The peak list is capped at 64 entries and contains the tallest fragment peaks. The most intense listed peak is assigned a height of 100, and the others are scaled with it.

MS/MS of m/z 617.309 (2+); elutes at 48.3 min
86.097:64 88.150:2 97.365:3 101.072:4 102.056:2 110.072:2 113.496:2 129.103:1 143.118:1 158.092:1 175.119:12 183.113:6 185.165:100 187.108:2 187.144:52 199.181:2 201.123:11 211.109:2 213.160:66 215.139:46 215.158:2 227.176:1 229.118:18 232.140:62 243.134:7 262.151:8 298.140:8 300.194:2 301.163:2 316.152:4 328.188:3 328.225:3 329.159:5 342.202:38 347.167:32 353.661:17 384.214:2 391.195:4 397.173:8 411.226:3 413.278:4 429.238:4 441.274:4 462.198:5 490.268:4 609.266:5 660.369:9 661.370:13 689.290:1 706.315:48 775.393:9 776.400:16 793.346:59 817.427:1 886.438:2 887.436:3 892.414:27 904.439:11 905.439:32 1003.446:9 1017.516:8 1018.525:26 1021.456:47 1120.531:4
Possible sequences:
1. LVEVSPFDN[+0.9840]GR | very strong
Modified residues: deamidation on N9
Calculated mass: 1232.6037 Da
Share of listed intensity explained: 69%
Cleavages seen: 10 of 10
Species: Paracoccus denitrificans
Observed mass: 1232.603 Da
Identified fragments:
ion	m/z
y1	175.119
y2	232.140
y3	347.167
y4	462.198
y5	609.266
y6	706.315
y6++	353.661
y7	793.346
y7++	397.173
y8	892.414
y9	1021.456
y10	1120.531
b2	213.160
b3	342.202
b4	441.274
y1-NH3	158.092
y3-H2O	329.159
y6-NH3	689.290
y9-H2O	1003.446
a2	185.165
a4	413.278
internal-VS	187.108
internal-VE-CO	201.123
internal-VE-H2O	211.109
internal-VE	229.118
internal-EVS-H2O	298.140
internal-EVS	316.152
internal-VEV	328.188
immonium L/I	86.097
immonium E	102.056

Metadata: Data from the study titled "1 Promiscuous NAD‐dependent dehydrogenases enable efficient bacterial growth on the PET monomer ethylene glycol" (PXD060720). Sample origin: Paracoccus denitrificans SD1. Sample conditions: material: cells. Digestion was done with trypsin. Instrument: Orbitrap Exploris 480 (fragmentation by HCD).